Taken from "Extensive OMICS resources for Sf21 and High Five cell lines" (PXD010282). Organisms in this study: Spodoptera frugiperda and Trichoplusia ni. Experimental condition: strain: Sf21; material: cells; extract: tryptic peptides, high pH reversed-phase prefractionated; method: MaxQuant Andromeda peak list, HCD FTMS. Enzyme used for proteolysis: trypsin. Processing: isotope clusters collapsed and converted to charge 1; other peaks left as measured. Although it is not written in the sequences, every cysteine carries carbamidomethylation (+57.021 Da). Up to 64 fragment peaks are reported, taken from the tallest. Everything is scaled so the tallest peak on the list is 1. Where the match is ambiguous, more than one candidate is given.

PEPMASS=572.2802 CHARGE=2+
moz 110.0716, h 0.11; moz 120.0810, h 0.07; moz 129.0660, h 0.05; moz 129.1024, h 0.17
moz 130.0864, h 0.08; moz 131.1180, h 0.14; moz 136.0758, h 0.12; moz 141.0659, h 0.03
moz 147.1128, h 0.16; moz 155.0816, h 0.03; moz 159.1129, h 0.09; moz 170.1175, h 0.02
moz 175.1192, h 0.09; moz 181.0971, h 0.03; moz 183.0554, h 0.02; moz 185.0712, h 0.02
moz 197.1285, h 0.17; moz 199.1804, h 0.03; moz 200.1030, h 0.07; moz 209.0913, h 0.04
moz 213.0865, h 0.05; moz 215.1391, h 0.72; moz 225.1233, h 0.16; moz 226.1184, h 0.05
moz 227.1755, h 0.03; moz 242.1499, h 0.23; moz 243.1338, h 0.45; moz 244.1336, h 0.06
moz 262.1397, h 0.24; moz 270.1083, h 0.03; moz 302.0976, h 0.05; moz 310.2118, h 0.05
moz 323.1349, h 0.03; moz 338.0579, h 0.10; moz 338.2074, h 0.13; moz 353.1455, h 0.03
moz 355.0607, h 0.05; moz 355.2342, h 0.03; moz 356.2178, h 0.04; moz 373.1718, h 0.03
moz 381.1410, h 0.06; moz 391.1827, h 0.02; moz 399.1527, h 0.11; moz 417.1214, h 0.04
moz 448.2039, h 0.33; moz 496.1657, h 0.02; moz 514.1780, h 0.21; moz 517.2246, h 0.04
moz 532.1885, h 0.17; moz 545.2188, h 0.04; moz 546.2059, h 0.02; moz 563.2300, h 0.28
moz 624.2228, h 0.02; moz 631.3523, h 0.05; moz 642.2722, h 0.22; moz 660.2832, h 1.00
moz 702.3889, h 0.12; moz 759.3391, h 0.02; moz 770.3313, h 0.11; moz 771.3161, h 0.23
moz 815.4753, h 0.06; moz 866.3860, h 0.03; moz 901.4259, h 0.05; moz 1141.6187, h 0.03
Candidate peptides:
  ELLQPDGEDK | 99%
Modified residues: none
Formula: C48H78N12O20
Precursor mass error: +0.3 ppm
Intensity explained: 72%
Cleavages seen: 8 of 9
Neutral mass: 1142.546 Da
Residues the ladder does not order: E1-L2
Matched peaks: 660.28 y6 | 215.14 a2 | 243.13 b2 | 448.20 y4 | 563.23 y5 | 262.14 y2 | 771.32 y7-NH3 | 242.15 internal LQ | 642.27 y6-H2O | 514.18 internal PDGED | 129.10 y1-H2O | 225.12 b2-H2O | 147.11 y1 | 338.21 b3-H2O | 399.15 internal PDGE | 770.33 y7-H2O | 130.09 y1-NH3 | 302.10 internal DGE | 901.43 y8 | 213.09 internal PD | 226.12 internal QP | 356.22 b3 | 545.22 y5-H2O | 373.17 y3-H2O | 270.11 internal PDG | 355.23 internal LLQ | 199.18 internal LL-CO | 227.18 internal LL | 391.18 y3 | 546.21 y5-NH3